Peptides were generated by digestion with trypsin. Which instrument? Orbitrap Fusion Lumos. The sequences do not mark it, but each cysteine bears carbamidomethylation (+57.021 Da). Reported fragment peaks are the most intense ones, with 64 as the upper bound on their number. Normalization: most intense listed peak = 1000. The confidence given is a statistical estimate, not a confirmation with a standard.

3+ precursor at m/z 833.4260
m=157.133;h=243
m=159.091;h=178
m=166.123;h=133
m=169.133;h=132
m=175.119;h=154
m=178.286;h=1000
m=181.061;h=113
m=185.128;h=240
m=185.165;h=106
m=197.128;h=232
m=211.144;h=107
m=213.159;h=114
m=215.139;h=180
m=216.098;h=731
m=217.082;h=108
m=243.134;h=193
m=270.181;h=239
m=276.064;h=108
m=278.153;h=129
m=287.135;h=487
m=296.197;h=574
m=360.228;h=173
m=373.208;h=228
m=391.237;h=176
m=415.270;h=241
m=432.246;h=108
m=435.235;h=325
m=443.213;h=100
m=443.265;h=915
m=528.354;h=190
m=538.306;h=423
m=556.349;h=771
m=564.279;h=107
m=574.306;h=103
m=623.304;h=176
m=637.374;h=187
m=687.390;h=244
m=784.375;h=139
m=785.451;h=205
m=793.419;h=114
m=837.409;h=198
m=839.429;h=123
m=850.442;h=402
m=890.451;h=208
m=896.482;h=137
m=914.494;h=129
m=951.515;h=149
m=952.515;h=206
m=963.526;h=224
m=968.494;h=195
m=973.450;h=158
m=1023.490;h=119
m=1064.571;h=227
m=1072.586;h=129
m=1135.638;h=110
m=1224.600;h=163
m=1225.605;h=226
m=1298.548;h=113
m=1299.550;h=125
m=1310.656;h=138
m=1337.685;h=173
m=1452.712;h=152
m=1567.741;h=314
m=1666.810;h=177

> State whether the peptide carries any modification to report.
No modification to report.

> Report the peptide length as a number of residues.
Residues: 22.

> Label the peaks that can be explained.
b2 216.098, b3 287.135, y7 850.442, y3 435.235, y13 1567.741, int(LGV) 270.181, int(TLGT) 373.208, y9 1064.571, y10 isotope 1225.605, y8 963.526, y15++ 890.451, y17++ 968.494, y14 1666.810, y11 1337.685, y10 1224.600, y1 175.119, y12 1452.712, y13++ 784.375, b9-NH3 914.494, y6 793.419, y4 564.279, int(LVDD) 443.213

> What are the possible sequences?
SQAYLGVLVDDLCTLGTKEPYR (confident)

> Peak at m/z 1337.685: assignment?
m/z 1337.685 is identified as y11, representing the last 11 residues (LCTLGTKEPYR), charge 1+.

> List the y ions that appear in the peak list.
y1, y3, y4, y6, y7, y8, y9, y10, y11, y12, y13, y14, y15 and y17.

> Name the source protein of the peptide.
tRNA uridine 5-carboxymethylaminomethyl modification enzyme MnmG (mnmG, Q8XAY0), residues 406 to 427.